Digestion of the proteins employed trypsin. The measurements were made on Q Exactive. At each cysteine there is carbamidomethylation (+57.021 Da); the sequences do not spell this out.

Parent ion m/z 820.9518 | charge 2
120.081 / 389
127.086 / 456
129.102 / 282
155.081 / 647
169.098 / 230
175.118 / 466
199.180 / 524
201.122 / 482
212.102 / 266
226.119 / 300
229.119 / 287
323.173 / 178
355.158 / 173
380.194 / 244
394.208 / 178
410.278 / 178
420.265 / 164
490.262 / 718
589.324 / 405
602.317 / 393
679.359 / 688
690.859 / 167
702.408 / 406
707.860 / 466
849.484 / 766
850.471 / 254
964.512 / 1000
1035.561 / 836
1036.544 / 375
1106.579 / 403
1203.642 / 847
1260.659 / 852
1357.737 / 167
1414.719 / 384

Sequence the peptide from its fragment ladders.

The precursor appears at m/z 820.9518 with charge 2+; its neutral mass is 1639.889 Da.

y series read C-terminus first; origin at water plus a proton (19.018):
y1 175.118: +156.100 = R
y ion 490.262: +315.144 = a stretch of undetermined residues
y ion 589.324: +99.062 = V
y ion 702.408: +113.084 = L/I
y ion 849.484: +147.076 = F
y ion 964.512: +115.028 = D
y ion 1035.561: +71.049 = A
y ion 1106.579: +71.018 = A
y ion 1203.642: +97.063 = P
y ion 1260.659: +57.017 = G
y ion 1414.719: +154.060 = possibly G + P (order not shown)
The whole peptide (MH+) lies 226.18 above the last y ion, matching possibly L/I + L/I

Reading, N- to C-terminus: <gap 226.18><gap 154.060>GPAADFLV<gap 315.144>R (unresolved stretches are given as masses). Mass does not tell L from I, so L stands for either.

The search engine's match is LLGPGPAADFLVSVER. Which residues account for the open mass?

LL weighs 226.168, for the gap of 226.18.
GP weighs 154.074, for the gap of 154.060.
SVE weighs 315.143, for the gap of 315.144.
The whole peptide comes to 1639.893 Da, against 1639.889 measured.

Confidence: 0.99
Assignments: 175.118: y1 +R, 490.262: y4 +SVE, 589.324: y5 +V, 702.408: y6 +L, 849.484: y7 +F, 964.512: y8 +D, 1035.561: y9 +A, 1106.579: y10 +A, 1203.642: y11 +P, 602.317: y11^2+, 1260.659: y12 +G, 1357.737: y13 +P, 679.359: y13^2+, 1414.719: y14 +G, 707.860: y14^2+, 420.265: b5-H2O, 199.180: a2, 127.086: int GP-CO, 155.081: int GP, 169.098: int PA, 201.122: int VE-CO, 212.102: int GPG, 226.119: int GPA, 229.119: int VE, 323.173: int PGPA, 355.158: int PAAD, 394.208: int PGPAA, 120.081: Imm-F